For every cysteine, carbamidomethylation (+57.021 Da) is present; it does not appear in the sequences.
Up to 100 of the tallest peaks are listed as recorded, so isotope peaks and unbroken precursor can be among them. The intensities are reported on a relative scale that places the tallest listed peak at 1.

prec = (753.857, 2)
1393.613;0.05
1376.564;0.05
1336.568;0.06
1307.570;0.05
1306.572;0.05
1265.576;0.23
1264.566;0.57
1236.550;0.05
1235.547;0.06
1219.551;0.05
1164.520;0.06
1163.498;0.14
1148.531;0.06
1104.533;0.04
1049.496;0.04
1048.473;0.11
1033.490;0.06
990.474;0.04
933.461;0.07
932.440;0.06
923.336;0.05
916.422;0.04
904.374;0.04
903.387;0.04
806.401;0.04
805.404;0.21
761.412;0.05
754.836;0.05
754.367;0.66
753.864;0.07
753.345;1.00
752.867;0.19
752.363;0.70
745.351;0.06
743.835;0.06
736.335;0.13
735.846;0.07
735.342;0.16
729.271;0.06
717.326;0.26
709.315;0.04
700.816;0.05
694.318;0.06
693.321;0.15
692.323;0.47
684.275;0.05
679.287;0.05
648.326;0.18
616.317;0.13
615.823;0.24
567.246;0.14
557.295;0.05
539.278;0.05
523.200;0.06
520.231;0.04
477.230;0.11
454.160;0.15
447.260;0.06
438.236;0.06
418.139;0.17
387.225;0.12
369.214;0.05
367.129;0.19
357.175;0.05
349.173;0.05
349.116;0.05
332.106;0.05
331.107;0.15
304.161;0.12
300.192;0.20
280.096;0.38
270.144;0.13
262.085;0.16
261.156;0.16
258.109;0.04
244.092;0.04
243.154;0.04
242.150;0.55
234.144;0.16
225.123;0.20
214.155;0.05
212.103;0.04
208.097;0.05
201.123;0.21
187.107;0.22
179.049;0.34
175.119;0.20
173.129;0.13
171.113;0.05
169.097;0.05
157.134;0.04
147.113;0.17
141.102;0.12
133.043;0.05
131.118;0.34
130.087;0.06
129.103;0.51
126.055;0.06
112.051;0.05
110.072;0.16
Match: ISSDNDNINSSVNK
P(correct): 0.90
Modified residues: none
Intensity explained: 16%
Bonds covered: 11 of 13
Protein match: Uncharacterized protein (GL50803_0017412, A0A644F191)
Observed mass: 1505.699 Da
Order not shown by the fragments: N9-S10, S11-V12
Ions assigned: 129.103: y1-H2O | 130.087: y1-NH3 | 147.113: y1 | 173.129: a2 | 201.123: b2 | 261.156: y2 | 270.144: b3-H2O | 438.236: y8++ | 447.260: y4 | 648.326: y6 | 729.271: b7-NH3 | 745.351: precursor-NH3++ | 761.412: y7 | 990.474: y9 | 1104.533: y10 | 1219.551: y11 | 1306.572: y12 | 1307.570: y12 iso1 | 1376.564: y13-NH3 | 1393.613: y13

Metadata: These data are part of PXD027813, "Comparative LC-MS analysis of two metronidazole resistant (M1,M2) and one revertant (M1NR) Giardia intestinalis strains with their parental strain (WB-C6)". The specimen is from Giardia lamblia ATCC 50803. The protein sample was treated with trypsin for digestion. MS instrument: Q Exactive Plus | fragmentation: HCD.